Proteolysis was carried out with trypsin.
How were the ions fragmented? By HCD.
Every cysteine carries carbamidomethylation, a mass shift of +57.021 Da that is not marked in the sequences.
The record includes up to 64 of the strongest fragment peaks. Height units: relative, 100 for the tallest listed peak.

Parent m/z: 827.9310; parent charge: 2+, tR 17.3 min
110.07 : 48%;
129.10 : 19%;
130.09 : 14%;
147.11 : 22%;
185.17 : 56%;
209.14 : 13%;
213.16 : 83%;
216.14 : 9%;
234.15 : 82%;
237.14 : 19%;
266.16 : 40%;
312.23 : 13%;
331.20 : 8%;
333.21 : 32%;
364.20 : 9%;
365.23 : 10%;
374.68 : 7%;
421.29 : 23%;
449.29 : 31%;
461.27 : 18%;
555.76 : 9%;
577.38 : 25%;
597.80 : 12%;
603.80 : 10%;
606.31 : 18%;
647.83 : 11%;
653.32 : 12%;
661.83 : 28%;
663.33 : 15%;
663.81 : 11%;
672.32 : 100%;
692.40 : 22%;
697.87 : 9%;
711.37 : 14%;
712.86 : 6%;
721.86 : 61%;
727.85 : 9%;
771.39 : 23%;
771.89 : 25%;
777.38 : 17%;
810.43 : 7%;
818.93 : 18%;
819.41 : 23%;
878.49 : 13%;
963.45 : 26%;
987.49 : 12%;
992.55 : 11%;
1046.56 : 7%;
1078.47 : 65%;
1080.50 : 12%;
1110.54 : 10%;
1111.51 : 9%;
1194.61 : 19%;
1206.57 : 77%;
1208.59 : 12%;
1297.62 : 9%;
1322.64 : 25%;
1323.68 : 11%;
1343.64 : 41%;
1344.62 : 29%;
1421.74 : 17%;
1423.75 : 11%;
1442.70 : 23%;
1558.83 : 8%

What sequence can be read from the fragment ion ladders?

The neutral mass is 1653.847 Da for the 2+ precursor at m/z 827.9310.

y series (read from the C-terminus; start 19.018, water plus a proton):
y1 147.11: +128.09 = K
y2 234.15: +87.04 = S
y3 333.21: +99.06 = V
y4 461.27: +128.06 = Q
y6 663.33: +202.06 = perhaps A + M, or D + S (order unknown)
y7 777.38: +114.05 = N
y8 963.45: +186.07 = W
y9 1078.47: +115.02 = D
y10 1206.57: +128.10 = K
y11 1343.64: +137.07 = H
y12 1442.70: +99.06 = V
Mass difference, last y ion to MH+: 212.15 = perhaps L/I + V (order unknown)

b series | from N-terminus | start H+ (1.007):
b2 213.16: +212.15 = perhaps L/I + V (order unknown)
b3 312.23: +99.07 = V
b4 449.29: +137.06 = H
b5 577.38: +128.09 = K
b6 692.40: +115.02 = D
b7 878.49: +186.09 = W
b(n) 1322.64: +444.15 = an open gap
Going from the last b ion to the whole peptide (MH+ minus water): 314.20 = an open gap

That gives {212.15}VHKDWN{202.06}QVSK; these steps do not settle the rest.

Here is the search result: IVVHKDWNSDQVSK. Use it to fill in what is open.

- IV: calculated 212.152, observed 212.15
- SD: calculated 202.059, observed 202.06
Whole peptide: calculated 1653.847 Da, measured 1653.847.

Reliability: 99%
Ions assigned: 147.11: y1 | 234.15: y2 | 333.21: y3 | 461.27: y4 | 663.33: y6 | 777.38: y7 | 963.45: y8 | 1078.47: y9 | 1206.57: y10 | 603.80: y10^2+ | 1343.64: y11 | 672.32: y11^2+ | 1442.70: y12 | 721.86: y12^2+ | 771.39: y13^2+ | 213.16: b2 | 312.23: b3 | 449.29: b4 | 577.38: b5 | 692.40: b6 | 878.49: b7 | 1194.61: b10 | 597.80: b10^2+ | 1322.64: b11 | 661.83: b11^2+ | 1421.74: b12 | 711.37: b12^2+ | 129.10: y1-H2O | 130.09: y1-NH3 | 216.14: y2-H2O | 663.81: y11-NH3^2+ | 712.86: y12-H2O^2+ | 653.32: b11-NH3^2+ | 185.17: a2 | 421.29: a4 | 818.93: precursor-H2O^2+ | 819.41: precursor-NH3^2+ | 209.14: int(VH-CO) | 237.14: int(VH) | 266.16: int(HK) | 365.23: int(VHK) | 110.07: immonium H